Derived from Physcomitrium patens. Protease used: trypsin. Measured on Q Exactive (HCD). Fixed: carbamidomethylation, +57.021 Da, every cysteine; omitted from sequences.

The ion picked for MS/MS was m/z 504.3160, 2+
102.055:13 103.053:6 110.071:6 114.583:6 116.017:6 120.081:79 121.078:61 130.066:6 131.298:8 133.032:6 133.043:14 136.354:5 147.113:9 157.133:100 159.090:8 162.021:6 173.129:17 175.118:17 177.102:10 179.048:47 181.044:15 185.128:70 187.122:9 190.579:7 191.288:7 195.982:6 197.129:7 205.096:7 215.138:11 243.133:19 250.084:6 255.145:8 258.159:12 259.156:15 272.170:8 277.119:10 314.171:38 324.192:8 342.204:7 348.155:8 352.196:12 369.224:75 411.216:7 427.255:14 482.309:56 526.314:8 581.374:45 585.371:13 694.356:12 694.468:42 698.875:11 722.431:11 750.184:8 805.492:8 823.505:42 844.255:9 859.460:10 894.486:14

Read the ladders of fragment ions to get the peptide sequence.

The precursor ion at m/z 504.3160 carries charge 2+, so its neutral mass is 1006.617 Da.

Take water plus a proton (19.018) as the start and read the y series from the C-terminus:
y1 175.118: +156.100 = R
y2 272.170: +97.052 = P
y3 369.224: +97.054 = P
y4 482.309: +113.085 = L/I
y5 581.374: +99.065 = V
y6 694.468: +113.094 = L/I
y7 823.505: +129.037 = E
Spacing between the final y ion and MH+: 184.12 = a mass that would fit A + L/I

The b series is read from the N-terminus and starts from a proton (1.007):
b2 185.128: +184.121 = a mass that would fit A + L/I
b3 314.171: +129.043 = E
b4 427.255: +113.084 = L/I

From these steps alone: <gap 184.121>ELVLPPR. Mass does not tell L from I, so L stands for either.

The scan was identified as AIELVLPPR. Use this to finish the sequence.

Gap 184.121 -> AI (184.121)
The whole peptide comes to 1006.618 Da, against 1006.617 measured.

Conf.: high, 99%
Assigned peaks: a2 = 157.13, y3 = 369.22, b2 = 185.13, y4 = 482.31, y5 = 581.37, y7 = 823.51, y6 = 694.47, b3 = 314.17, int(IE) = 243.13, y1 = 175.12, b4 = 427.26, imm E = 102.06, y3-NH3 = 352.20, int(IE-CO) = 215.14, int(ELV-H2O) = 324.19, y2 = 272.17, y7-H2O = 805.49, y2-NH3 = 255.15, int(ELV) = 342.20